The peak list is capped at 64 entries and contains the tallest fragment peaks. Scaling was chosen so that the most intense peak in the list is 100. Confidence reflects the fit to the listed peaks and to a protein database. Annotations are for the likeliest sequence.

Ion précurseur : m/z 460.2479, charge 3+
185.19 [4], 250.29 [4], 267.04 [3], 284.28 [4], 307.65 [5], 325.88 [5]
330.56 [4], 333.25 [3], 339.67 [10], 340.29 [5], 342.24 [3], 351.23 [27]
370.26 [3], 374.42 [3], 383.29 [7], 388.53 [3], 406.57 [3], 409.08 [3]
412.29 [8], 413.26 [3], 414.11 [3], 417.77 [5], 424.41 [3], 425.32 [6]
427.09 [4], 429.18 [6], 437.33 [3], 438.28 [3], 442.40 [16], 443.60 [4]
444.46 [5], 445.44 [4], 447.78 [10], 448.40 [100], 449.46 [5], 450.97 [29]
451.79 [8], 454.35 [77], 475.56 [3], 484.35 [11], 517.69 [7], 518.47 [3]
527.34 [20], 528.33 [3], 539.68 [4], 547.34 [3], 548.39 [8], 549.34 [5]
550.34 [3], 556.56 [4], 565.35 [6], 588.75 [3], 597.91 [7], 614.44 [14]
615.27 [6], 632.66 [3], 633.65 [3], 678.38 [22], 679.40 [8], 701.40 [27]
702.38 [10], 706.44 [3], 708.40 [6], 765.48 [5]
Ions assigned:
ion	m/z
y1 +R(+10)	185.19
y2 +V	284.28
y3 +Q	412.29
y4 +D	527.34
y5 +S	614.44
y6 +S	701.40
y6^2	351.23
y10^2	565.35
b2 +LK(+8)	250.29
b6	678.38
b6^2	339.67
b7 +S	765.48
b7^2	383.29
b9^2 +SD	484.35
p-18^3	454.35
y4 isotope	528.33
y5 isotope	615.27
b6 isotope	679.40
y6 isotope	702.38
Rank 1: LK(+8)GELESSDQVR(+10) (0.99)
Modified residues: a heavy SILAC label on K2 and a heavy SILAC label on R12 | Elemental formula: C44[13C]12H97N11[15N]6O22 | Calculated mass: 1377.7219 Da | Mass error: -0.0 ppm | Matched intensity: 46% | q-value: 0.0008 | Protein: Ribosome-binding protein 1 (Rrbp1, Q99PL5) | Measured neutral mass: 1377.722 Da | Residues the ladder does not order: L1-K2, G3-E6

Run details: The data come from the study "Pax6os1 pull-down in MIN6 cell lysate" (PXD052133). The biological source of the sample is Mus musculus. Streptavidin-aptamer tagged RNA bait on streptavidin beads, incubated with SILAC MIN6 lysate (heavy: Pax6os1; light: Slc16a1 3' UTR control), biotin elution; Orbitrap Fusion LC-MS/MS. Sample conditions: strain: MIN6; material: cell lysate; treatment: RNA pull-down; bait: Pax6os1 (heavy) mixed with Slc16a1 3' UTR control (light). Protein cleavage by trypsin. Peptides were fragmented with CID and the spectra were recorded on Orbitrap Fusion. Fragment masses are of low resolution, good to about 0.5 m/z.